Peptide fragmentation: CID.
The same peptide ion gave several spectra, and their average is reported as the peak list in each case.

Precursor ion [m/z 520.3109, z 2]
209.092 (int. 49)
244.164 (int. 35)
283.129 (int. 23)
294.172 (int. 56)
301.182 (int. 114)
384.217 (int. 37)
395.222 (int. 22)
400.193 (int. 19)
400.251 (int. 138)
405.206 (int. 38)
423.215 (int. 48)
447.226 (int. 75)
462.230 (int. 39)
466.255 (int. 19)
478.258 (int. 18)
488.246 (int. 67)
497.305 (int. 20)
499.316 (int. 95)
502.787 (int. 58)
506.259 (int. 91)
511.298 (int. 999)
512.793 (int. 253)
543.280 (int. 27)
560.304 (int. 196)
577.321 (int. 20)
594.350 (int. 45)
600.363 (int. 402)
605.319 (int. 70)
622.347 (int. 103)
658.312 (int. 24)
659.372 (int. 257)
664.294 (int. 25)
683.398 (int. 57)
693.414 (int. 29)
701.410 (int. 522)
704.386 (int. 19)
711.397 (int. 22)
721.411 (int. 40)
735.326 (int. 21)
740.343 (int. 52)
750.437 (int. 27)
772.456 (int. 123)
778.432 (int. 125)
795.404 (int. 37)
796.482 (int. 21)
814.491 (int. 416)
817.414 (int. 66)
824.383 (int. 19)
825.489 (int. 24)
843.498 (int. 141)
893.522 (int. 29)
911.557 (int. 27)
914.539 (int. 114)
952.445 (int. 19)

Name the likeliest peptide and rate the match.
{"QPLTTVVGPK": 0.99}

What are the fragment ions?
511.298 prec-H2O²⁺; 701.410 y7; 814.491 y8; 600.363 y6; 400.251 y4; 778.432 b8-H2O; 301.182 y3; 622.347 b6-H2O; 499.316 y5; 683.398 y7-H2O; 209.092 b2-NH3; 423.215 b4-NH3; 721.411 b7-H2O; 244.164 y2; 911.557 y9; 796.482 y8-H2O

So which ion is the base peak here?
The ion prec-H2O²⁺ accounts for m/z 511.298: the whole peptide after loss of water.

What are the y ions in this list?
y2, y3, y4, y5, y6, y7, y8 and y9.